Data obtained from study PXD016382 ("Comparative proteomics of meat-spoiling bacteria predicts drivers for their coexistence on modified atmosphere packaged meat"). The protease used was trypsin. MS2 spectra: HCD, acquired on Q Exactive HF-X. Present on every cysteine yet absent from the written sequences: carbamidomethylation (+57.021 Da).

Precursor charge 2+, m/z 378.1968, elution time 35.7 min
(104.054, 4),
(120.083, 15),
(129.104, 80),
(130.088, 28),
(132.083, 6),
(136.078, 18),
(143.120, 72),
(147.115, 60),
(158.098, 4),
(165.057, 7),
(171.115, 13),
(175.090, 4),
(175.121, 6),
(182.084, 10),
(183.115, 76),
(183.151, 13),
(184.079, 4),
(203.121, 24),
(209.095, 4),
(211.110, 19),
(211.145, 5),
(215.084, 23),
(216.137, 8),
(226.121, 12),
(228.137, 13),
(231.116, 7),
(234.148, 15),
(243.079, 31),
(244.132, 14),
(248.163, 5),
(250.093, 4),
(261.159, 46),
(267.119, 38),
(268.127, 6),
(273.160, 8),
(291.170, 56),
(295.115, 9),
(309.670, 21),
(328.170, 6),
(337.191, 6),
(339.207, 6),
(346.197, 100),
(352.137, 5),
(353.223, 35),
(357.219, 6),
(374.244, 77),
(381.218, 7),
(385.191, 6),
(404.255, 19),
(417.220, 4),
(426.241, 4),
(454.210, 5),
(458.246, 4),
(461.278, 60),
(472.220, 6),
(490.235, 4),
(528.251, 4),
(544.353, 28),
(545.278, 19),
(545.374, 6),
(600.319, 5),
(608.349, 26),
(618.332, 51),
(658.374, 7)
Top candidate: M[Oxidation]FGLGSK (0.99)
Modified residues: oxidation on M1 | Intensity explained: 44% | Backbone bonds with an ion: 6 of 6 | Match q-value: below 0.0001 | Protein: Cell shape-determining protein MreB (mreB, A0A2R8A132) | Position in protein: 1-7 | Species: Carnobacterium divergens | Order not shown by the fragments: none
Fragment ions: M immonium (104.05), F immonium (120.08), y1-H2O (129.10), y1-NH3 (130.09), y1 (147.12), y2-H2O (216.14), GLG internal (228.14), b2-CH4SO (231.12), y2 (234.15), a2 (267.12), y3-H2O (273.16), y3 (291.17), b2 (295.12), parent-CH4SO++ (346.20), b3 (352.14), y4 (404.26), b5-CH4SO (458.25), y5 (461.28), b6-CH4SO (545.28), y6 (608.35)